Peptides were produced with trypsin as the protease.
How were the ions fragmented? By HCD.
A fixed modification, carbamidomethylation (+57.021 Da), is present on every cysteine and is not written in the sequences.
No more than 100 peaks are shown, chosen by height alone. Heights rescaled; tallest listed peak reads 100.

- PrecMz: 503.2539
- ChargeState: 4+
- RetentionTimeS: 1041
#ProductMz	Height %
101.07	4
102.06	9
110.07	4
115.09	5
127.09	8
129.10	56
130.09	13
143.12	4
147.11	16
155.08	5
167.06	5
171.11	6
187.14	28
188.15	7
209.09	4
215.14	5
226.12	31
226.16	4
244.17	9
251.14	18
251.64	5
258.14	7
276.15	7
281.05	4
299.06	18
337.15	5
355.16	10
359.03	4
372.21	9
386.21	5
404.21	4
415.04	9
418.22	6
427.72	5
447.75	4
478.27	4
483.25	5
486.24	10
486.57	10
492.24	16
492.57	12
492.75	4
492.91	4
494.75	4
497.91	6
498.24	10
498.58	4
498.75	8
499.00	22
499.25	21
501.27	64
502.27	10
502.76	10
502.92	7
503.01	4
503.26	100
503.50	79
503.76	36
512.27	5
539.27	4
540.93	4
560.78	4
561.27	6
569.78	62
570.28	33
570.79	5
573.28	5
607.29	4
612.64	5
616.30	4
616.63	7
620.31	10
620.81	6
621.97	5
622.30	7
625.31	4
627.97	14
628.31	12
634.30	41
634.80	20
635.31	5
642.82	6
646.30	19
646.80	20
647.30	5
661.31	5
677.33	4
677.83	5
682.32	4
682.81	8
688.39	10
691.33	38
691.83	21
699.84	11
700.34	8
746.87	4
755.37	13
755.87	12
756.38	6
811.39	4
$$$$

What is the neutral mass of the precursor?
Computed: 2008.986 Da. Method: (m/z − 1.00728) × 4.

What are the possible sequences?
GPLARRNEEDENKPQEK
Confidence in the match: 99%

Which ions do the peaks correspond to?
y(1)+ at 147.11, y(2)+ at 276.15, y(3)+ at 404.21, y(4)+ at 501.27, y(4)++ at 251.14, y(6)++ at 372.21, b(2)+ at 155.08, b(8)++ at 447.75, b(9)++ at 512.27, b(10)++ at 569.78, b(11)++ at 634.30, b(12)++ at 691.33, b(13)++ at 755.37, b(16)+++ at 621.97, y(1)-H2O+ at 129.10, y(1)-NH3+ at 130.09, y(2)-H2O+ at 258.14, y(4)-H2O+ at 483.25, y(7)-H2O++ at 427.72, b(10)-H2O++ at 560.78, b(10)-NH3++ at 561.27, b(12)-H2O++ at 682.32, b(12)-NH3++ at 682.81, b(13)-NH3++ at 746.87, a(2)+ at 127.09, precursor-H2O++++ at 498.75, precursor-NH3++++ at 499.00, precursor++++ at 503.26, PQ internal at 226.12, KP internal at 226.16, PQE-H2O internal at 337.15, PQE internal at 355.16, immonium Q at 101.07, immonium E at 102.06, y(4)++ iso1 at 251.64, precursor-NH3++++ iso1 at 499.25, y(4)+ iso1 at 502.27, precursor++++ iso1 at 503.50, precursor++++ iso2 at 503.76, b(10)++ iso1 at 570.28, b(10)++ iso2 at 570.79, b(16)+++ iso1 at 622.30, b(11)++ iso1 at 634.80, b(11)++ iso2 at 635.31, b(12)++ iso1 at 691.83, b(13)++ iso1 at 755.87, b(13)++ iso2 at 756.38

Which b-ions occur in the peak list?
b2, b8, b9, b10, b11, b12, b13 and b16.

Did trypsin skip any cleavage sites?
2 missed: after R5 and R6.

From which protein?
Uncharacterized protein KIAA0513 (KIAA0513, O60268), residues 254 to 270.